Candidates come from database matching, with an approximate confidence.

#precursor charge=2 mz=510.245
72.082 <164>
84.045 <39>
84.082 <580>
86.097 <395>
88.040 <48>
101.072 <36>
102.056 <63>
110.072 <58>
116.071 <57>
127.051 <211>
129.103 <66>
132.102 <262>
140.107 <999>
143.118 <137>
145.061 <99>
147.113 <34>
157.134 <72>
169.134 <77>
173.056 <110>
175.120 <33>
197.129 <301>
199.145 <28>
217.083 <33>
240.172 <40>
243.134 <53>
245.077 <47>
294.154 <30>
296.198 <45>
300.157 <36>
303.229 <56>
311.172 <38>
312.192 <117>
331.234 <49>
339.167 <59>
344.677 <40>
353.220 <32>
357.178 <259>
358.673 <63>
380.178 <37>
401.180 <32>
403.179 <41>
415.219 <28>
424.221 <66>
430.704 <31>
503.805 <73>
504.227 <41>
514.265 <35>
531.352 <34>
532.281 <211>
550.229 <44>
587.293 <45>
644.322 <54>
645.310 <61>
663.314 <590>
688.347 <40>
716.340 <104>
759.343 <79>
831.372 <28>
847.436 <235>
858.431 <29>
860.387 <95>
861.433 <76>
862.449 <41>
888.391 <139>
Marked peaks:
y1 +L	132.102
y5	663.314
y6 +K(prop)	847.436
y6 2+	424.221
b2 +GD	173.056
b3 +K(prop)	357.178
b5 +MR	644.322
b6 +D	759.343
b6 2+	380.178
b7 +E	888.391
y2-H2O	243.134
y4-H2O	514.265
y5-H2O	645.310
y6-H2O 2+	415.219
b3-H2O	339.167
a2	145.061
RDE internal	401.180
MRD internal	403.179
imm E-H2O	84.045
imm L/I	86.097
imm D	88.040
imm E	102.056
Interpretation: GDK(prop)MRDEL
Match probability: 90%
Modified residues: propionylation on K3 | Chemical formula: C41H70N12O16S | Monoisotopic mass: 1018.4753 Da | Share of listed intensity explained: 39% | Cleavages seen: 5 of 7 | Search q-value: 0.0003 | Protein's organism: Homo sapiens | Residues whose order the peaks leave open: G1-D2, M4-R5

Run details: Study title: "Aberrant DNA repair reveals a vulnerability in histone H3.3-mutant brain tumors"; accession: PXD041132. The specimen is from Homo sapiens. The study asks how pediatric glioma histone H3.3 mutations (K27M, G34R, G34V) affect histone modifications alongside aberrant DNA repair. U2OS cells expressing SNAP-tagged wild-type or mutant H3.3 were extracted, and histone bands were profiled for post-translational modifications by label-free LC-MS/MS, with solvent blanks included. Protease: trypsin. Mass spectrometer: Q Exactive HF. Fragmentation method: HCD.